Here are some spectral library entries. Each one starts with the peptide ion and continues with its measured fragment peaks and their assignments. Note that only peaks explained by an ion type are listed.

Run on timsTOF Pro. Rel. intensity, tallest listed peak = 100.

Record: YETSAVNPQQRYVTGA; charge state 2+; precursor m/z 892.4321
[
293.113 28.7 = b2+
394.156 100.0 = b3+
463.181 37.5 = b4-H2O+
524.236 32.6 = a5+
534.215 49.9 = b5-H2O+
552.238 28.9 = b5+
623.305 26.3 = a6+
633.283 33.0 = b6-H2O+
651.300 57.8 = b6+
666.360 33.2 = y6+
719.339 42.8 = b12++
746.376 47.9 = y14++
765.342 45.0 = b7+
768.881 69.9 = b13++
769.379 72.7 = b13++ isotope
810.397 25.7 = b14-H2O++
883.920 50.1 = precursor-NH3++
1019.525 70.5 = y9+
1133.583 56.6 = y10+
]
Confidence in the match: near certain

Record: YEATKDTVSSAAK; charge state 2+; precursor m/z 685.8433
[
218.151 14.6 = y2+
265.122 37.6 = a2+
293.113 94.7 = b2+
345.175 10.1 = internal TKD
364.150 16.4 = b3+
376.219 24.8 = y4+
446.219 10.7 = y5-NH3+
453.741 17.2 = y9++
463.251 31.7 = y5+
465.194 9.1 = b4+
531.285 13.8 = y11-NH3++
539.789 88.6 = y11++
562.323 22.2 = y6+
568.268 11.1 = b11-H2O++
604.308 100.0 = y12++
663.367 9.1 = y7+
676.838 55.4 = precursor-H2O++
760.378 10.2 = y8-H2O+
778.394 31.5 = y8+
908.440 10.2 = b8+
1007.542 31.7 = y10+
]
Confidence in the match: near certain